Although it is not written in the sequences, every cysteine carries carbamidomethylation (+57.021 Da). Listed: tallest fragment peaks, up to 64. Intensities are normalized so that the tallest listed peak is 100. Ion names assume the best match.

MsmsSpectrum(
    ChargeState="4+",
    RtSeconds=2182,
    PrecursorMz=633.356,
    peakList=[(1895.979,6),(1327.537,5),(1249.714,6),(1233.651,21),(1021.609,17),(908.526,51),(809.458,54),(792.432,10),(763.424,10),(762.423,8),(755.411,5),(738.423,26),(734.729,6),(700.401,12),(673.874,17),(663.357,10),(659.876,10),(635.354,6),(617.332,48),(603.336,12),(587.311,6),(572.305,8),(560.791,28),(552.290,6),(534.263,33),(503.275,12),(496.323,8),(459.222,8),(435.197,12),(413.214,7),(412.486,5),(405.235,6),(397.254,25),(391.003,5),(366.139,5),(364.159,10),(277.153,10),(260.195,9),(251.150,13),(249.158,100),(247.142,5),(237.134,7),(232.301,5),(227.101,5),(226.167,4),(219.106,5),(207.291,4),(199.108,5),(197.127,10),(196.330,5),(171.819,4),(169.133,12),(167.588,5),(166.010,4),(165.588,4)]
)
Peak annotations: y2 = 260.195, y3 = 397.254, y4 = 496.323, y6 = 738.423, y7 = 809.458, y7 2+ = 405.235, y8 = 908.526, y9 = 1021.609, y11 = 1249.714, b2 = 277.153, b13 2+ = 755.411, y7-NH3 = 792.432, a2 = 249.158, internal PV-CO = 169.133, internal PV = 197.127, internal PE-CO = 199.108, internal PE = 227.101, internal VH = 237.134, internal VF = 247.142, internal HL = 251.150, internal PEH = 364.159, internal VANQ = 413.214, internal PEHA = 435.197, internal PVFD = 459.222, internal PEHAV = 534.263, internal PVFDL = 572.305
Interpretation: YIPEHAVKPVFDLIVANQVHLK (0.90)
Molecular formula: C120H188N30O30 | Theoretical neutral mass: 2529.4108 Da | Matched intensity: 62% | Backbone bonds with an ion: 9 of 21 | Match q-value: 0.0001 | Protein: SprT-like domain-containing protein (Fjoh_0451, A5FMT6) | Observed mass: 2529.395 Da | Order taken from the database: Y1-I2, P3-F11, D12-L13, N17-Q18, L21-K22

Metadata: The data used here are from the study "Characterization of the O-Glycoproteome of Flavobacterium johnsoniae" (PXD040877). Origin (species): Flavobacterium johnsoniae UW101. Sample conditions: strain: UW101; material: soluble fraction; extract: SDS-PAGE gel bands, trypsin digest. Protein cleavage by trypsin. Measurements were performed with Orbitrap Fusion Lumos as the instrument.